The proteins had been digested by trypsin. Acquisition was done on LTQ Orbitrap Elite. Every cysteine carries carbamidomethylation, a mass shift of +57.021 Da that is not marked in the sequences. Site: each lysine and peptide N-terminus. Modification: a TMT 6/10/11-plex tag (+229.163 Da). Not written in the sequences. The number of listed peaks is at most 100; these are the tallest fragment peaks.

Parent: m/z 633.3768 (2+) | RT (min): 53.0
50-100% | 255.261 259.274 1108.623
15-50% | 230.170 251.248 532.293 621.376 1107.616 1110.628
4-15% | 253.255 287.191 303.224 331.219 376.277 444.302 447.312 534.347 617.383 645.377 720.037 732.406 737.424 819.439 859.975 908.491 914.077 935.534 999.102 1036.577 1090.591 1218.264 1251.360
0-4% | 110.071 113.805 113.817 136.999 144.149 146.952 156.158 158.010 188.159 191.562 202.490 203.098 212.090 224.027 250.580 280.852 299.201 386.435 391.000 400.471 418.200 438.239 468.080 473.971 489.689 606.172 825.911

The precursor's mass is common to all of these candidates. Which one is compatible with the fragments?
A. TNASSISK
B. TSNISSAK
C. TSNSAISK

Answer B: TSNISSAK. Matched b and y ion counts: 3 for A, 10 for B and 4 for C.

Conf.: high
Peaks accounted for: {"tag ion": 230.170, "a1": 303.224, "b1": 331.219, "y1": 376.277, "y2": 447.312, "b3": 532.293, "y3": 534.347, "a4": 617.383, "y4": 621.376, "b4": 645.377, "b5": 732.406, "b6": 819.439, "y7": 935.534}